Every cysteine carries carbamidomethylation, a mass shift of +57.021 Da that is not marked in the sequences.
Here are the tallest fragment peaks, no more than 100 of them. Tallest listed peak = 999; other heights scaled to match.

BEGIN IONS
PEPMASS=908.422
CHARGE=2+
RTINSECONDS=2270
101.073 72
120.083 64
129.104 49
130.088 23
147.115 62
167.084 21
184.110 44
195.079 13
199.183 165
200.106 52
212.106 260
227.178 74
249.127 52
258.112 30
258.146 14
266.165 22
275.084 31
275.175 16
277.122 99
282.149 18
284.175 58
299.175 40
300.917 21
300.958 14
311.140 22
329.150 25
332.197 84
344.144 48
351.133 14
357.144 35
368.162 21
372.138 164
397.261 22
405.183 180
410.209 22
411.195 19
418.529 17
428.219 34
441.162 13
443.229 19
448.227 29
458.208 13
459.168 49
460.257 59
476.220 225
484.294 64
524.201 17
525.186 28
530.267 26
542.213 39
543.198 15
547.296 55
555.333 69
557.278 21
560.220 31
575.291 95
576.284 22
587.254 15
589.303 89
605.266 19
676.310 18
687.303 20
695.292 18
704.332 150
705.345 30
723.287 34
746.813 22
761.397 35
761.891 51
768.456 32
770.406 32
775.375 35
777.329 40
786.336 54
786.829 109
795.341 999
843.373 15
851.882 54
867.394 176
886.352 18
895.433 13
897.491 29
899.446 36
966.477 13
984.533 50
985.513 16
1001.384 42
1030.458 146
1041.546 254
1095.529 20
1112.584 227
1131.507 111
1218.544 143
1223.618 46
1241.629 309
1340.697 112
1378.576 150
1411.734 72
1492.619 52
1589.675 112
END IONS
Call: ILPNCSTYYDEQGQK 90%
Bond coverage: 14 of 14
Protein's organism: Carnobacterium maltaromaticum
Observed mass: 1814.829 Da
Residues whose order the peaks leave open: none
Fragment matches:
101.073,imm. Q
129.104,y1-H2O
130.088,y1-NH3
147.115,y1
184.110,int. PN-CO
199.183,a2
212.106,int. PN
227.178,b2
258.112,int. EQ
258.146,y2-NH3
275.084,int. NC
275.175,y2
332.197,y3
372.138,int. PNC
443.229,y4-NH3
459.168,int. PNCS
460.257,y4
560.220,int. PNCST
589.303,y5
687.303,y6-NH3
704.332,y6
723.287,int. PNCSTY
746.813,y12 2+
786.336,y13-H2O 2+
786.829,y13-NH3 2+
795.341,y13 2+
843.373,y14-NH3 2+
851.882,y14 2+
867.394,y7
1030.458,y8
1131.507,y9
1218.544,y10
1378.576,y11
1492.619,y12
1589.675,y13

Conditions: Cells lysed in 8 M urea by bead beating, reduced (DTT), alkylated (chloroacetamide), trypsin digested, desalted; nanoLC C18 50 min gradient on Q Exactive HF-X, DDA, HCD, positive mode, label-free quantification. Proteolysis: trypsin. Data were collected with HCD fragmentation on Q Exactive HF-X.